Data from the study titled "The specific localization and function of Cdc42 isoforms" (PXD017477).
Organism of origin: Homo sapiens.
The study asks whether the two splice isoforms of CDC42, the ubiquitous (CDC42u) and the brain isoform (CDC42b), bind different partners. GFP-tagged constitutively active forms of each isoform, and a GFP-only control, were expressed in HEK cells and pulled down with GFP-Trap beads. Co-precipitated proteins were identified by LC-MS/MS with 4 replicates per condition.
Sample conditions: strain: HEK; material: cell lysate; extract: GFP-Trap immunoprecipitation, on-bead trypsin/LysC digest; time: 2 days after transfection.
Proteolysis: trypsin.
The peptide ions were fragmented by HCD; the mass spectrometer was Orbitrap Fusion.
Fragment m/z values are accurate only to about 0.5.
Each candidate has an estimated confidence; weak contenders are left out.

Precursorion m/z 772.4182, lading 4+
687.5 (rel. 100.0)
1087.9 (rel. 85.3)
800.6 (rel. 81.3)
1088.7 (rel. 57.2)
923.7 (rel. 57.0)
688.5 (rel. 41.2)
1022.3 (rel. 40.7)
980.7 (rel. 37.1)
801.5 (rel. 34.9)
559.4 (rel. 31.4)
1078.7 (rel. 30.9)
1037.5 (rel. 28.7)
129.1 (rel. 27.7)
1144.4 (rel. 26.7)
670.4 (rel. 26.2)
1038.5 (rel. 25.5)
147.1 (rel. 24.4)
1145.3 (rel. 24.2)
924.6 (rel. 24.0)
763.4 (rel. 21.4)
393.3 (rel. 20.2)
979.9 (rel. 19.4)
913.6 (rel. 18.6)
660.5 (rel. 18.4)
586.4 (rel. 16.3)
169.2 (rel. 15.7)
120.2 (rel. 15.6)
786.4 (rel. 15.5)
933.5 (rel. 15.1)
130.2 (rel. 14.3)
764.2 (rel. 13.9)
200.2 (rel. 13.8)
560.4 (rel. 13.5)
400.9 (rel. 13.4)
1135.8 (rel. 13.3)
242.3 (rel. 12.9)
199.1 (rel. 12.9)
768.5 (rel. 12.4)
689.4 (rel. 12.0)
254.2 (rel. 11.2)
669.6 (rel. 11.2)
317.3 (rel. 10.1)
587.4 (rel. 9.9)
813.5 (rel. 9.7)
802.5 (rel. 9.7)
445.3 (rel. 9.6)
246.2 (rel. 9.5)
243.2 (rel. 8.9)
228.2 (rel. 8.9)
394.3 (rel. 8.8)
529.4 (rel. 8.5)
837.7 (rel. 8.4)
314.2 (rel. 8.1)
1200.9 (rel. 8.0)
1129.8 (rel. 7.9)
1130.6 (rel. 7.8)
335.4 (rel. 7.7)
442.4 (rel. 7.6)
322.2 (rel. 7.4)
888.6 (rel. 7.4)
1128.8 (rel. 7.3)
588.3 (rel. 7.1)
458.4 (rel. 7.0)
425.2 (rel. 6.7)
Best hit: TADKLQEFLQTLREGDLTNLLQNQAVK - 99%
Calculated mass: 3085.6408 Da
Cleavages seen: 14 of 26
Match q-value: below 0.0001
Measured neutral mass: 3085.644 Da
What each peak is: {"y1": 147.1, "y2": 246.2, "y3": 317.3, "y4": 445.3, "y5": 559.4, "y6": 687.5, "y7": 800.6, "y7^2": 400.9, "y8": 913.6, "y10": 1128.8, "b5": 529.4, "b7": 786.4, "b8": 933.5, "b14^2": 837.7, "b16^2": 923.7, "b19^2": 1087.9, "b20^2": 1144.4, "b21^2": 1200.9, "y1-H2O": 129.1, "y2-H2O": 228.2, "y6-NH3": 670.4, "b19-H2O^2": 1078.7, "Imm-F": 120.2, "y5+i": 560.4, "y6+i": 688.5, "y7+i": 801.5}